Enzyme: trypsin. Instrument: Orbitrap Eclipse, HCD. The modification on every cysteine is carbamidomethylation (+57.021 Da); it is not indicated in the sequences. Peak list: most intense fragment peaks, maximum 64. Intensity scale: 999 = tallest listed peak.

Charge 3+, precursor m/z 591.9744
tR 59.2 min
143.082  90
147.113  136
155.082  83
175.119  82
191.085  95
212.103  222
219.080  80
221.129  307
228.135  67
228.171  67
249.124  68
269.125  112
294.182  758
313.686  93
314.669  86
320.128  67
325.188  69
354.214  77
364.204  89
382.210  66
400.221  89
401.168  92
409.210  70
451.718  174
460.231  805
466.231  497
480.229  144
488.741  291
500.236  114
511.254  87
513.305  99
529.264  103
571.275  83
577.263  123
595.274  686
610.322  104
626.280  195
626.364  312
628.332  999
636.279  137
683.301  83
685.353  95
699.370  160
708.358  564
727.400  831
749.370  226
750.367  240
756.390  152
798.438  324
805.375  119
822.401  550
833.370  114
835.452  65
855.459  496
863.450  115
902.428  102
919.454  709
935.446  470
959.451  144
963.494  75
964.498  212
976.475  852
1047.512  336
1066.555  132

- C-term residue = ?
  That is lysine (K).

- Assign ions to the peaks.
  - y1, 147.113
- y2, 294.182
- y3, 409.210
- y4, 466.231
- y5, 595.274
- y6, 708.358
- y7, 822.401
- y8, 919.454
- y8^2, 460.231
- y9, 976.475
- y9^2, 488.741
- y10, 1047.512
- b2, 228.171
- b4, 400.221
- b5, 513.305
- b6, 628.332
- b6^2, 314.669
- b7, 727.400
- b7^2, 364.204
- b8, 798.438
- b9, 855.459
- b11, 1066.555
- y5-H2O, 577.263
- y7-NH3, 805.375
- y8-NH3, 902.428
- y8-NH3^2, 451.718
- y9-NH3, 959.451
- y9-NH3^2, 480.229
- b4-H2O, 382.210
- b6-H2O, 610.322
- internal-GP, 155.082
- internal-PN, 212.103
- internal-NL, 228.135
- internal-GPN, 269.125
- internal-PNL, 325.188
- internal-GDLD, 401.168
- internal-PNLEG, 511.254
- internal-PNLEGD, 626.280

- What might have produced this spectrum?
  VKGDLDVAGPNLEGDFK (very high)

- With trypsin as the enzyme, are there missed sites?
  Missed sites: 1, after K2.

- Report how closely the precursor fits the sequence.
  The expected m/z is 591.9721, making the error +3.9 ppm.

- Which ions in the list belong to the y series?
  y1, y2, y3, y4, y5, y6, y7, y8, y9 and y10.